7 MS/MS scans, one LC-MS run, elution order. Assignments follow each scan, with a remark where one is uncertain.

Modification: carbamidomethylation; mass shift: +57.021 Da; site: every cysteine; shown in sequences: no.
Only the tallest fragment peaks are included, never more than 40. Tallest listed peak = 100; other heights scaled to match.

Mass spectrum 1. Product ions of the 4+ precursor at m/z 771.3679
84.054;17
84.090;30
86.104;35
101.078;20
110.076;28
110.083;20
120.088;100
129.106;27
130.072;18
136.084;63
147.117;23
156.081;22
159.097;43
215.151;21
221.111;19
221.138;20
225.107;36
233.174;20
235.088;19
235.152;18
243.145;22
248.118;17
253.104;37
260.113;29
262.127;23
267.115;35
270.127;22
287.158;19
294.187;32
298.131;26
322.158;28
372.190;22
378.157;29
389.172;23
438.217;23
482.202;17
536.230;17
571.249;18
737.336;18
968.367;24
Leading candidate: GKDHATFNFLQWYVSEQHEEEVLFK via the M+1 peak (prob. 35%) or GKDHATFN[Deamidated]FLQWYVSEQHEEEVLFK (prob. 15%) or GKDHATFNFLQ[Deamidated]WYVSEQHEEEVLFK (prob. 5%)
The extra dalton could be deamidation or an isotope peak.
Measured neutral mass: 3081.442 Da (M+1 peak)
Fragment matches for the first candidate: y1 +K (147.117), y2 +F (294.187), y12++ (737.336), b4 (438.217)

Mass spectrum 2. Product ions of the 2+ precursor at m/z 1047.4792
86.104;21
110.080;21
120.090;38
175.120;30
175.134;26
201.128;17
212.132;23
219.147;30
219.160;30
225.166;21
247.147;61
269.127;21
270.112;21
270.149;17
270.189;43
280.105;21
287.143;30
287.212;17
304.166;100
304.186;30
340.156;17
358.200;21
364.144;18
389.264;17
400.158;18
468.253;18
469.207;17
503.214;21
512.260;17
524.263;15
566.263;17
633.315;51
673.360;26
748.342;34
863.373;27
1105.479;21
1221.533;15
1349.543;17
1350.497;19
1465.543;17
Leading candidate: FVGLVIDEDNQDDLTDER via the M+1 peak (prob. 45%) or FVGLVIDEDN[Deamidated]QDDLTDER (prob. 10%) or FVGLVIDEDNQ[Deamidated]DDLTDER (prob. 5%)
Measured neutral mass: 2092.944 Da (M+1 peak)
Fragment matches for the first candidate: y1 +R (175.120), y5 (633.315), y6 +D (748.342), y7 +D (863.373), y9 +NQ (1105.479), y11 +ED (1349.543), b2 +FV (247.147), b3 +G (304.166), y2-NH3 (287.143), y4-NH3 (503.214), a2 (219.147)

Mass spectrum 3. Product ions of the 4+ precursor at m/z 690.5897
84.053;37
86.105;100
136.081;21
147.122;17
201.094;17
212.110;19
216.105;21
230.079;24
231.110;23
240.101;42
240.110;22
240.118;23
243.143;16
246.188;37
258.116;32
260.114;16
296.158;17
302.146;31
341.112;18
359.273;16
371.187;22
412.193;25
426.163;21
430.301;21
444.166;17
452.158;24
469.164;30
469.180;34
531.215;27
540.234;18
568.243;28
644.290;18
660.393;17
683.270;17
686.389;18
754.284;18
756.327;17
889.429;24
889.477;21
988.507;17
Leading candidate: EQGGDVDALIEQMGLSQVNDTEAIVK (prob. 90%)
Protein: Aspartyl/glutamyl-tRNA(Asn/Gln) amidotransferase subunit B (gatB, O25372) | Measured neutral mass: 2758.330 Da
Fragment matches: y2 +VK (246.188), y3 +I (359.273), y4 +A (430.301), y6 +TE (660.393), y8 +ND (889.477), y9 +V (988.507), b2 +EQ (258.116), b2-H2O (240.101), b5-H2O (469.164), b6-H2O (568.243), b7-H2O (683.270), b8-H2O (754.284), GGD internal (230.079)

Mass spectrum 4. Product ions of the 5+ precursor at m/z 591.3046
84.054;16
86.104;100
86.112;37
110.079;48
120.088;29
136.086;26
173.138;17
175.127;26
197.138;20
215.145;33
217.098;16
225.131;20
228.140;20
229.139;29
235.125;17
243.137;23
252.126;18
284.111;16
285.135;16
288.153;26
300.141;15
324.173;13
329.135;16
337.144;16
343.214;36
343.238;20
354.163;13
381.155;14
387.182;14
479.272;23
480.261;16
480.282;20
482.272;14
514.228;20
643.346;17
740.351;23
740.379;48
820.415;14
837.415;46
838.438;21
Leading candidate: LEIGSLVENDFHNFSALNLPPYHPAR via the M+2 peak (prob. 45%) or LEIGSLVENDFHN[Deamidated]FSALNLPPYHPAR via the M+1 peak (prob. 5%)
The extra dalton could be deamidation or an isotope peak.
Measured neutral mass: 2951.487 Da (M+2 peak)
Fragment matches for the first candidate: y3 +PAR (343.214), y4 +H (480.261), y5 +Y (643.346), y6 +P (740.379), y7 +P (837.415), b2 +LE (243.137), y7-NH3 (820.415), b2-H2O (225.131), b5-H2O (482.272), a2 (215.145), EIGS internal (387.182)

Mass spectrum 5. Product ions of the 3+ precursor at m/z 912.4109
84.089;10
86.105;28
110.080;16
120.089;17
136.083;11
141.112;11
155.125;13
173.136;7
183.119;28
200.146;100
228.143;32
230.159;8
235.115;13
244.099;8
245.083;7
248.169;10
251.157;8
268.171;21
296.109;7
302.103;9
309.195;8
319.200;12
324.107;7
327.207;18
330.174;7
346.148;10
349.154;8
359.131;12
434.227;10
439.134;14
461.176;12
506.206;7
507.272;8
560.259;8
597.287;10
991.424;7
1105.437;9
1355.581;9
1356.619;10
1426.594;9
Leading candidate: NLVGGEDFFTDLAHLNAYCYDATK via the M+1 peak (prob. 50%) or NLVGGEDFFTDLAHLN[Deamidated]AYCYDATK (prob. 30%)
The extra dalton could be deamidation or an isotope peak.
Measured neutral mass: 2734.211 Da (M+1 peak)
Fragment matches for the first candidate: y2 +TK (248.169), y3 +A (319.200), y4 +D (434.227), y5 +Y (597.287), y8 +AYC (991.424), y9 +N (1105.437), y11 +HL (1355.581), y12 +A (1426.594), b2 +NL (228.143), b3 +V (327.207), y2-H2O (230.159), b3-H2O (309.195), a2 (200.146), GGE internal (244.099), ED internal (245.083), YC-CO internal (296.109), GED internal (302.103), YC internal (324.107), TDL internal (330.174), NAY internal (349.154), CYD internal (439.134)

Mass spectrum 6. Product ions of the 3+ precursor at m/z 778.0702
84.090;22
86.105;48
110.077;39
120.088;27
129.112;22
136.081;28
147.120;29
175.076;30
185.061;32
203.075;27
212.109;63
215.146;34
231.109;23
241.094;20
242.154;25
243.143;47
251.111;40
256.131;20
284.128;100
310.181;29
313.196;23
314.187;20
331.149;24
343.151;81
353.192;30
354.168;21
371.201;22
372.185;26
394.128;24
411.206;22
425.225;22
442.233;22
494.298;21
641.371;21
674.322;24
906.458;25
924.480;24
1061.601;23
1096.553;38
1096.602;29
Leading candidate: DSVLEELQALHPNMLFALYK via the M+1 peak (prob. 55%)
Measured neutral mass: 2331.189 Da (M+1 peak)
Fragment matches: y2 +YK (310.181), y4 +AL (494.298), y5 +F (641.371), y9 (1096.602), b2-H2O (185.061), b3-H2O (284.128), a2 (175.076), ELQA internal (442.233)

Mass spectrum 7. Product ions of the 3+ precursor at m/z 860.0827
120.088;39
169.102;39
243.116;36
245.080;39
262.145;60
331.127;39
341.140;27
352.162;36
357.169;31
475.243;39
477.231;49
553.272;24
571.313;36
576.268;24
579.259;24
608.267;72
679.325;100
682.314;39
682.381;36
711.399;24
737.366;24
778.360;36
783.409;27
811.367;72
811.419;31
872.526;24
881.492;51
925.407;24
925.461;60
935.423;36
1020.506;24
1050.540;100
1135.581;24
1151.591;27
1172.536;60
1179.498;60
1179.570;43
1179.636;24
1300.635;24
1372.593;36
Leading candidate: PAAEPDRVVDEVFDLFVAMGASDK (prob. 90%)
Protein: Large ribosomal subunit assembly factor BipA (bipA, O25225) | Measured neutral mass: 2577.226 Da
Fragment matches: y2 +DK (262.145), y5 +GAS (477.231), y6 +M (608.267), y7 +A (679.325), y8 +V (778.360), y9 +F (925.461), y12 +FDL (1300.635), b2 +PA (169.102), b7 (737.366), b10 +VVD (1050.540), b11 +E (1179.570), y10-H2O (1020.506), y11-H2O (1135.581), a11 (1151.591), DE internal (245.080), GASD internal (331.127)

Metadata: Recorded for this sample: organism: Helicobacter pylori. The enzyme used for digestion was trypsin.